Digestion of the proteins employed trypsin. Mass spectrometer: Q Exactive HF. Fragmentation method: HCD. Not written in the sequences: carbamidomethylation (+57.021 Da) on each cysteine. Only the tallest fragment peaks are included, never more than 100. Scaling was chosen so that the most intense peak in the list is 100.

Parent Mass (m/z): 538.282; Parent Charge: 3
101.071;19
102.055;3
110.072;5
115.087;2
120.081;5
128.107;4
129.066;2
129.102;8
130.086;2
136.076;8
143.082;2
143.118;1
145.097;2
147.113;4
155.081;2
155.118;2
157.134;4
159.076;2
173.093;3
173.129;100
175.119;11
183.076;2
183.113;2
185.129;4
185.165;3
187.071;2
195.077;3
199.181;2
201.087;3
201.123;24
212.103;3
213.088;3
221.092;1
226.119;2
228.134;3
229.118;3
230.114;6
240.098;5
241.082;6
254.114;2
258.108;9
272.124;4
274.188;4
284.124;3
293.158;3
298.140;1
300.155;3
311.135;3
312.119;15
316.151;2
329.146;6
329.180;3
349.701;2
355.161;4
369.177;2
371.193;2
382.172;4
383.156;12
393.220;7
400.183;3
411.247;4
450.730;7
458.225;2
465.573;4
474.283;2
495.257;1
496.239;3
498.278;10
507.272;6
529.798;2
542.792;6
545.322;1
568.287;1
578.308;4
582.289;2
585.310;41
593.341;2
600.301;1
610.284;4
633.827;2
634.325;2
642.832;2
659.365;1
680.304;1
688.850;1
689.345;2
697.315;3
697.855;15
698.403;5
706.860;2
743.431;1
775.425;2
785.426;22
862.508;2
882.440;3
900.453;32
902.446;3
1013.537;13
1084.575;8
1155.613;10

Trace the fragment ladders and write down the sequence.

From precursor m/z 538.282 and charge 3+, the neutral mass comes to 1611.824 Da.

Beginning at water plus a proton (19.018), read the y ions from the C-terminus:
y1 175.119: +156.101 = R
y2 274.188: +99.069 = V
y3 411.247: +137.059 = H
y4 498.278: +87.031 = S
y5 585.310: +87.032 = S
y7 785.426: +200.116 = a gap (could be L/I + S, or T + V, in either order)
y8 900.453: +115.027 = D
y9 1013.537: +113.084 = L/I
y10 1084.575: +71.038 = A
y11 1155.613: +71.038 = A
Mass difference, last y ion to MH+: 457.22 = residues left unassigned

For the b series, read from the N-terminus and start from a proton (1.007):
b2 201.123: +200.116 = a gap (could be L/I + S, or T + V, in either order)
b3 329.180: +128.057 = Q
b4 458.225: +129.045 = E
b6 600.301: +142.076 = a gap consistent with A + A

Combined: (200.116 Da)QEAALD(200.116 Da)SSHVR. These steps give only the mass of each gap. Read L as L or I.

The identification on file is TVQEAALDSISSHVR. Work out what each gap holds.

200.116 Da is TV, whose residues add up to 200.116.
200.116 Da is SI, whose residues add up to 200.116.
The whole peptide comes to 1611.822 Da, against 1611.824 measured.

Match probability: 99%
Explained peaks: {"101.071": "Imm-Q", "102.055": "Imm-E", "110.072": "Imm-H", "115.087": "int AA-CO", "143.082": "int AA", "157.134": "int AL-CO", "173.093": "int EA-CO", "173.129": "a2", "175.119": "y1", "183.076": "int EA-H2O", "183.113": "b2-H2O", "185.129": "int AL", "201.087": "int EA", "201.123": "b2", "228.134": "int VQ", "229.118": "int LD", "230.114": "int QE-CO", "240.098": "int QE-H2O", "254.114": "int EAA-H2O", "258.108": "int QE", "272.124": "int EAA", "274.188": "y2", "293.158": "y5(2+)", "298.140": "int LDS-H2O", "300.155": "int ALD", "311.135": "int QEA-H2O", "316.151": "int LDS", "329.146": "int QEA", "329.180": "b3", "349.701": "y6(2+)", "371.193": "int AALD", "393.220": "y7(2+)", "400.183": "int QEAA", "411.247": "y3", "450.730": "y8(2+)", "458.225": "b4", "498.278": "y4", "507.272": "y9(2+)", "542.792": "y10(2+)", "568.287": "y5-NH3", "578.308": "y11(2+)", "582.289": "b6-H2O", "585.310": "y5", "600.301": "b6", "633.827": "y12-H2O(2+)", "634.325": "y12-H2O(2+) 13C", "642.832": "y12(2+)", "697.855": "y13-H2O(2+)", "706.860": "y13(2+)", "785.426": "y7", "882.440": "y8-H2O", "900.453": "y8", "1013.537": "y9", "1084.575": "y10", "1155.613": "y11"}